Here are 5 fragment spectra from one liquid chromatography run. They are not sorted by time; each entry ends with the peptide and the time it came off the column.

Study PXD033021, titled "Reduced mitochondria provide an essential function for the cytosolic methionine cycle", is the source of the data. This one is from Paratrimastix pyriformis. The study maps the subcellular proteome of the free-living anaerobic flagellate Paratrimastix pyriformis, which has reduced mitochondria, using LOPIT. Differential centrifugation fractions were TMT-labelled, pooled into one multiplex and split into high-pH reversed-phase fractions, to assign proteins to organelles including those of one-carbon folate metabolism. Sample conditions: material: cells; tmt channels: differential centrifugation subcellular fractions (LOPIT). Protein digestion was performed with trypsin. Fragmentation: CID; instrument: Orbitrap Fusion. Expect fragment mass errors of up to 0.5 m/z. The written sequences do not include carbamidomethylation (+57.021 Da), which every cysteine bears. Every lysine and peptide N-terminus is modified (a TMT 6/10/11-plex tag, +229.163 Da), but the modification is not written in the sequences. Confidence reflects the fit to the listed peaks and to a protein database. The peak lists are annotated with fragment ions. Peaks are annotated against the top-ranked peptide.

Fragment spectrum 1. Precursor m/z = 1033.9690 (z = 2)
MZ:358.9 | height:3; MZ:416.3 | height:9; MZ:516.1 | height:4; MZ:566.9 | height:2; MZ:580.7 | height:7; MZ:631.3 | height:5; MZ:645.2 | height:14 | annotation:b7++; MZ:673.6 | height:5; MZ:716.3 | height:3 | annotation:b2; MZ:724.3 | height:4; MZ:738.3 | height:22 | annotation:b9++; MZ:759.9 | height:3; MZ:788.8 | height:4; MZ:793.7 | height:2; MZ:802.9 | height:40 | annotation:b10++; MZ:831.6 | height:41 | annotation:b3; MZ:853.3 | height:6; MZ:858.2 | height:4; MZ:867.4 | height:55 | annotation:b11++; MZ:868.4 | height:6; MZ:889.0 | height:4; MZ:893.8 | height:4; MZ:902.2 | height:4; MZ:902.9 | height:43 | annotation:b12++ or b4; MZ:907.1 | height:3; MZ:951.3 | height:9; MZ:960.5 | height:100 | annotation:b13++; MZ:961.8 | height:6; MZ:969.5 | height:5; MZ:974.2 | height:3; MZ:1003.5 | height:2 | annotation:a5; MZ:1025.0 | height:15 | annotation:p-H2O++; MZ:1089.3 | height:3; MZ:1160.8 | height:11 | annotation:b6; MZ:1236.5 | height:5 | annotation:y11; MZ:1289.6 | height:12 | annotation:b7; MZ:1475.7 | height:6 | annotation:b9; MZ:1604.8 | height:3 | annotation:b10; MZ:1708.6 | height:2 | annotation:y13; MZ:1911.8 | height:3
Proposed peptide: EKDAEEEGEEEADE
Est. probability: 99%
Recorded at 54.0 min

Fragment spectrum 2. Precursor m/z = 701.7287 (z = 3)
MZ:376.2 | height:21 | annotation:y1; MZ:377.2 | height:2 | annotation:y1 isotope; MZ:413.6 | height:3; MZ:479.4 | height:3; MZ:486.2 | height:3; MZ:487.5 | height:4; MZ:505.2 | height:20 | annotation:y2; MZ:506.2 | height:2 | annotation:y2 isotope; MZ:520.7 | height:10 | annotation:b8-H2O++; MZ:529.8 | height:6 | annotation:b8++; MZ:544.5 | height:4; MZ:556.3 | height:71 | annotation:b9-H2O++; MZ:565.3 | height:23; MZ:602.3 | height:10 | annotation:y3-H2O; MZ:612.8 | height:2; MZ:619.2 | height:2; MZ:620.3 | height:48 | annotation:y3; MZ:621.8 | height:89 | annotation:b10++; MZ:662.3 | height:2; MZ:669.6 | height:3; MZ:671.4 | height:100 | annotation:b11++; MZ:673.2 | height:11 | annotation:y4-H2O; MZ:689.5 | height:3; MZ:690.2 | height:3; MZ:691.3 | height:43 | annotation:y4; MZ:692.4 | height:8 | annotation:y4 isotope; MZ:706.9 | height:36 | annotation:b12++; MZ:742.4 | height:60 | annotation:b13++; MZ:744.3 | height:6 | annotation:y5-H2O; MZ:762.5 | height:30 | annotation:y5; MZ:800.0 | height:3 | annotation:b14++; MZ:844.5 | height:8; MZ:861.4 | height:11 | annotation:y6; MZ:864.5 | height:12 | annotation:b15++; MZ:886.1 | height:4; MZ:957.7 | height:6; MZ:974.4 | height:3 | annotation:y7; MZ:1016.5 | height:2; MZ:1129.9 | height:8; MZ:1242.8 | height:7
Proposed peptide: GDQQSVLTAIVAADEK
Est. probability: 99%
Recorded at 120.8 min

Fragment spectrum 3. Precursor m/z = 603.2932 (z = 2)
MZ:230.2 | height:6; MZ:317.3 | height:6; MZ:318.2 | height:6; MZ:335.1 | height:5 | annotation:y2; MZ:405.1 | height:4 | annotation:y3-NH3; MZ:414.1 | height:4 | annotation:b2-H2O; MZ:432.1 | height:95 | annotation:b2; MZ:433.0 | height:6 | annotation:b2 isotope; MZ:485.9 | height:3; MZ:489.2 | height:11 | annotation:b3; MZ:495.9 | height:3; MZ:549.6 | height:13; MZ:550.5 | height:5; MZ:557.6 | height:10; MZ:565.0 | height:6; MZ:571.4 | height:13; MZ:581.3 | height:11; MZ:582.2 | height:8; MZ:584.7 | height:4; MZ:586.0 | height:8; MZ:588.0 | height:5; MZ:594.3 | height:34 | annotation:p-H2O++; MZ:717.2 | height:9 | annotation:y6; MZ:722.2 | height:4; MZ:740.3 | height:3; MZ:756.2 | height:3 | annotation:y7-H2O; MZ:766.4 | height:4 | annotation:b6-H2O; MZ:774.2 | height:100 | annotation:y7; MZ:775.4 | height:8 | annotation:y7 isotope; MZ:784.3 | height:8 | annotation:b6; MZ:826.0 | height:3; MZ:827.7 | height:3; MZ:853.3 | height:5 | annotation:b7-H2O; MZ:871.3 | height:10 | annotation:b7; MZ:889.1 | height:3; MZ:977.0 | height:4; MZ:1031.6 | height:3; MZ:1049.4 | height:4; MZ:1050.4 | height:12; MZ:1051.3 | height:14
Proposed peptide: SDGPPTSCR
Est. probability: 99%
Recorded at 32.5 min

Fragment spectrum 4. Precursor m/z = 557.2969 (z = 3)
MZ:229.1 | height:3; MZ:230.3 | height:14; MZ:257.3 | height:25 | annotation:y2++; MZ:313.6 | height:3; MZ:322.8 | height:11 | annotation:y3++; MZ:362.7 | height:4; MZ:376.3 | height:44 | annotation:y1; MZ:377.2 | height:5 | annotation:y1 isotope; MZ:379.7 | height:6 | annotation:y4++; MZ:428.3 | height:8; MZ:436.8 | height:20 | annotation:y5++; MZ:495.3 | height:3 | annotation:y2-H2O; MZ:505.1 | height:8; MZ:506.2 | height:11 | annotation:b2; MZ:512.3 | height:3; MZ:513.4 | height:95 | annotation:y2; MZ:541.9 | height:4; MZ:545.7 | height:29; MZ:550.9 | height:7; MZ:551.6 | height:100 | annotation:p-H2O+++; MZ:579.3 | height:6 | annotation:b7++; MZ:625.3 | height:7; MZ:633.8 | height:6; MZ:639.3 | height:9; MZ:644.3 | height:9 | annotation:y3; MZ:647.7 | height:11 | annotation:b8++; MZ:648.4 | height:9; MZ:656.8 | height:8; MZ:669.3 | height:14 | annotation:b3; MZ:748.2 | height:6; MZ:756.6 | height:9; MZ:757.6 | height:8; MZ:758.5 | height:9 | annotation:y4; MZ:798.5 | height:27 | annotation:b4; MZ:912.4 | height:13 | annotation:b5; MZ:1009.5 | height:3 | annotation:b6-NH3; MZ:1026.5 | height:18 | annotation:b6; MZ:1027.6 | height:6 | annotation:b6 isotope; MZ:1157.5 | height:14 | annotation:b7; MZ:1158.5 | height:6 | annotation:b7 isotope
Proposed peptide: YLYENNMHK
Est. probability: 99%
Recorded at 66.0 min

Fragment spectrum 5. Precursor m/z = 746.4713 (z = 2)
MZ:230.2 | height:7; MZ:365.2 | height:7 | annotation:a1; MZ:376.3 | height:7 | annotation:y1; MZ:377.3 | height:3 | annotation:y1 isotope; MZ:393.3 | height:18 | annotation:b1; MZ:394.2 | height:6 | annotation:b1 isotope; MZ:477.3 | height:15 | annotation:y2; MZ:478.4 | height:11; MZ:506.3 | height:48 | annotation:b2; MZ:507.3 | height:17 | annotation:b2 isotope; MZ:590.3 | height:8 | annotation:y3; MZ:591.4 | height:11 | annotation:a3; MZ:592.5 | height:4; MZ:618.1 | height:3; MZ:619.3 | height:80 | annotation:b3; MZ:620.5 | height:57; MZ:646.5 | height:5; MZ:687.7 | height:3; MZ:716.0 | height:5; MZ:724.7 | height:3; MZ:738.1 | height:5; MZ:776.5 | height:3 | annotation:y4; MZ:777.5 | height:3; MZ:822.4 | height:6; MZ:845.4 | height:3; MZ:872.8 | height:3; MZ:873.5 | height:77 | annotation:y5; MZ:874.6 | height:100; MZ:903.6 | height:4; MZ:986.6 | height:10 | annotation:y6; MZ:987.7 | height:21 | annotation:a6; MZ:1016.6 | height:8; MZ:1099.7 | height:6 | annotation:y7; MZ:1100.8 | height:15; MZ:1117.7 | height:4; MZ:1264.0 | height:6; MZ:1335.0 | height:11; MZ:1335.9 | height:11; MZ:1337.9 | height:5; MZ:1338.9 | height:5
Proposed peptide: YLLPWLTK
Est. probability: 99%
Recorded at 142.3 min